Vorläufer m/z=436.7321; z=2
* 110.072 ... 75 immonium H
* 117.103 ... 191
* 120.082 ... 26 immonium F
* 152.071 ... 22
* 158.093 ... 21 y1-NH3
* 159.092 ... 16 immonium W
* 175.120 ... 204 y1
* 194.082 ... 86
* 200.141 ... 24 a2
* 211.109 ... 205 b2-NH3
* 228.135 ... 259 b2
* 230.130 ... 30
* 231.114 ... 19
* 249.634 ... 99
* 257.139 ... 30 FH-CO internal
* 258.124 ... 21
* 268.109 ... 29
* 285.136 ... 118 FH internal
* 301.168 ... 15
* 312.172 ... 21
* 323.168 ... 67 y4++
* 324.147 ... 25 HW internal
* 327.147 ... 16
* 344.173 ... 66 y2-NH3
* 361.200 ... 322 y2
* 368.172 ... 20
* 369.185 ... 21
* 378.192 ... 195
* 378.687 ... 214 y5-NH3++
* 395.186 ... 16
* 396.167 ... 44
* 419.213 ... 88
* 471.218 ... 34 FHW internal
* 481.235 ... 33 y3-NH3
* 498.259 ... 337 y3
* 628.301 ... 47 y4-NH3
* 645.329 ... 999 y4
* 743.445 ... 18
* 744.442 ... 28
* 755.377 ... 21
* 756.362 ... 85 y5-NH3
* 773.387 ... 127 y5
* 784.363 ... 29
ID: VQFHWR, 99%
Modifications: none
Molecular formula: C42H57N13O8
Share of listed intensity explained: 76%
Cleavages seen: 5 of 5
Protein match: FMR1-interacting protein NUFIP1 (NUFIP1, Q9UHK0)
Position in protein: 213-218
Organism: Homo sapiens

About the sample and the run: Sample: Homo sapiens. Fragmentation: HCD.